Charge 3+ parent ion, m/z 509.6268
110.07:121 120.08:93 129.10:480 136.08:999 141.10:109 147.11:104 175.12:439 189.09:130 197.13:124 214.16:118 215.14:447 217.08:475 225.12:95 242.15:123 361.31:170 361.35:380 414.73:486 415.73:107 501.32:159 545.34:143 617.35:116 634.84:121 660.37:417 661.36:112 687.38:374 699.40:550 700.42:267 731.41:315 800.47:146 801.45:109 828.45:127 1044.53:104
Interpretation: KLQITDPADELKR
Match probability: 99%
Calculated monoisotopic mass: 1525.8464 Da
Intensity explained: 34%
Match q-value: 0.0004
From protein: Calcium-binding protein (DDB_G0285265, Q54NH0)
Protein's organism: Dictyostelium discoideum
Stretches of unproven order: K1-I4, T5-D6, E10-K12
Peak labels:
110.07 121 n/a
120.08 93 n/a
129.10 480 n/a
136.08 999 n/a
141.10 109 n/a
147.11 104 n/a
175.12 439 y1
189.09 130 n/a
197.13 124 n/a
214.16 118 n/a
215.14 447 n/a
217.08 475 n/a
225.12 95 n/a
242.15 123 n/a
361.31 170 n/a
361.35 380 n/a
414.73 486 y7²⁺
415.73 107 n/a
501.32 159 n/a
545.34 143 y4
617.35 116 n/a
634.84 121 y11-NH3²⁺
660.37 417 y5
661.36 112 n/a
687.38 374 n/a
699.40 550 b6
700.42 267 n/a
731.41 315 y6
800.47 146 n/a
801.45 109 n/a
828.45 127 y7
1044.53 104 y9

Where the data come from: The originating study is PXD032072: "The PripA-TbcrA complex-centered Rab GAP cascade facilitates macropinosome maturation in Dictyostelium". The sample material stems from Dictyostelium discoideum. Protease: trypsin. Fragmentation by HCD; spectra measured on Q Exactive.